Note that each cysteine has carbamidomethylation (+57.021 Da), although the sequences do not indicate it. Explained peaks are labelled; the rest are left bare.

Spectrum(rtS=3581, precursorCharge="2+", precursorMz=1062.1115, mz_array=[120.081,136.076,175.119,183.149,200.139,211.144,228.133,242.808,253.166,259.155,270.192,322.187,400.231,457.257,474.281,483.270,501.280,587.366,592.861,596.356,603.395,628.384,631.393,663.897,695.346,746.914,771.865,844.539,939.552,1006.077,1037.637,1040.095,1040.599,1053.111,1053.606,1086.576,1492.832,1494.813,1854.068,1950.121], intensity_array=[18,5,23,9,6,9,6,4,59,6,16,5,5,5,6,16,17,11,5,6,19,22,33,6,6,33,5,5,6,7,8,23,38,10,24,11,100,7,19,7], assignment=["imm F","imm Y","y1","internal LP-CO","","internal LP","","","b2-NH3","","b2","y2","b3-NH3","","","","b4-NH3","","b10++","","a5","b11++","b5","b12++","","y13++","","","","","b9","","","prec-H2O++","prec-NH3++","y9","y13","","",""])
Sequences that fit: {"IRFTLPPLVFAAYQLAFR": "90%"}
Precursor mass error: -0.3 ppm | Matched intensity: 70% | Backbone bonds with an ion: 8 of 17 | From protein: Vacuolar protein sorting-associated protein 35 (VPS35, Q96QK1) | Residues: 525-542 | Measured neutral mass: 2122.208 Da

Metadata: Taxonomy: Homo sapiens. Protease used: trypsin. The method of fragmentation was HCD.